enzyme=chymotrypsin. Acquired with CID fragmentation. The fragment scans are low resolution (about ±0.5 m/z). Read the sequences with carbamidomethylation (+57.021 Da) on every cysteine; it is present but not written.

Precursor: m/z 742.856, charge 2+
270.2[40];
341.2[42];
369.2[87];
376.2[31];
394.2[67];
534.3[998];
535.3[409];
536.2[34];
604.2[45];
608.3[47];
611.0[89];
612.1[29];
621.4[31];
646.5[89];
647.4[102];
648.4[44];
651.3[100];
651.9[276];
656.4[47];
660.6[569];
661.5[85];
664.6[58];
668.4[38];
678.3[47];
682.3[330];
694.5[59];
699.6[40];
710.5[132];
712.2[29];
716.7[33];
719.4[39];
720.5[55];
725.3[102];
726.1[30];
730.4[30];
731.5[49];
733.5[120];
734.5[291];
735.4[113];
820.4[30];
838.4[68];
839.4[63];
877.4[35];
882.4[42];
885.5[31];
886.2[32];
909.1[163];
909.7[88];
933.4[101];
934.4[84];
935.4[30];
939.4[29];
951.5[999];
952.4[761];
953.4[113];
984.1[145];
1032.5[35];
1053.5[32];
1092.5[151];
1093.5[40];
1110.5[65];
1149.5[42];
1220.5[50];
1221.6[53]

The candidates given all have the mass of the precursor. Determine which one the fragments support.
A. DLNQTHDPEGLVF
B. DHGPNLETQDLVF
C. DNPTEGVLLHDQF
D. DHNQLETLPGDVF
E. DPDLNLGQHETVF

D - DHNQLETLPGDVF.

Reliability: near certain, 99%
Assigned peaks: 369.2 [b6^2+], 534.3 [y5], 535.3 [y5 M+1], 608.3 [b5], 611.0 [b11^2+], 647.4 [y6], 648.4 [y6 M+1], 660.6 [b12^2+], 719.4 [b6-H2O], 730.4 [y7-H2O], 820.4 [b7-H2O], 838.4 [b7], 877.4 [y8], 933.4 [b8-H2O], 951.5 [b8], 952.4 [b8 M+1], 1220.5 [b11]